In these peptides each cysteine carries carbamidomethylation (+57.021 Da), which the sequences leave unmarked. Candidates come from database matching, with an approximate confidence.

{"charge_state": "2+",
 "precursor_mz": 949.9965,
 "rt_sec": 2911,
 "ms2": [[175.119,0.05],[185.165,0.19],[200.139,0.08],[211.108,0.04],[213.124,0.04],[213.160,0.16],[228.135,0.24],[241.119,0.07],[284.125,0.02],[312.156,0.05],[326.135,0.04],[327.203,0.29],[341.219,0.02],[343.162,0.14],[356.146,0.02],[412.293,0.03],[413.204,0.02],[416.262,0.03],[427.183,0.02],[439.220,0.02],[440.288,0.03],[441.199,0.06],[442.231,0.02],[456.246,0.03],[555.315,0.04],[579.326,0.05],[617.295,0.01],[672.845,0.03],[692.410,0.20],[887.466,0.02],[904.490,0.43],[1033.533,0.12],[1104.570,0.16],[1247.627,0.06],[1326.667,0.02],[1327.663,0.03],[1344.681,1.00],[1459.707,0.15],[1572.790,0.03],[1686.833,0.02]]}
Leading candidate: VINLDPE(me)AEPDIYGAIR, probability 90%
Mods: methylation on E7 | Elemental formula: C85H135N21O28 | Precursor error: -0.1 ppm | Intensity explained: 96% | Bond coverage: 12 of 16 | Observed mass: 1897.978 Da
Annotated peaks:
175.119: y1
185.165: a2
200.139: internal IN-CO
213.124: internal PE(me)-CO
213.160: b2
228.135: internal IN
241.119: internal PE(me)
312.156: internal PE(me)A
327.203: b3
341.219: internal INL
343.162: internal NLD
356.146: internal DPE(me)
412.293: a4
416.262: y4
427.183: internal DPE(me)A
440.288: b4
441.199: internal PE(me)AE
456.246: internal INLD
555.315: b5
579.326: y5
617.295: internal PDIYGA
672.845: y12(2+)
692.410: y6
887.466: y8-NH3
904.490: y8
1033.533: y9
1104.570: y10
1247.627: y11
1326.667: y12-H2O
1327.663: y12-NH3
1344.681: y12
1459.707: y13
1572.790: y14
1686.833: y15

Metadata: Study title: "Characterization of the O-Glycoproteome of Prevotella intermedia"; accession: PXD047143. Derived from Prevotella intermedia ATCC 25611 = DSM 20706. Experimental condition: strain: ATCC 25611. The sample was digested using trypsin. Analysis was carried out on Orbitrap Fusion Lumos.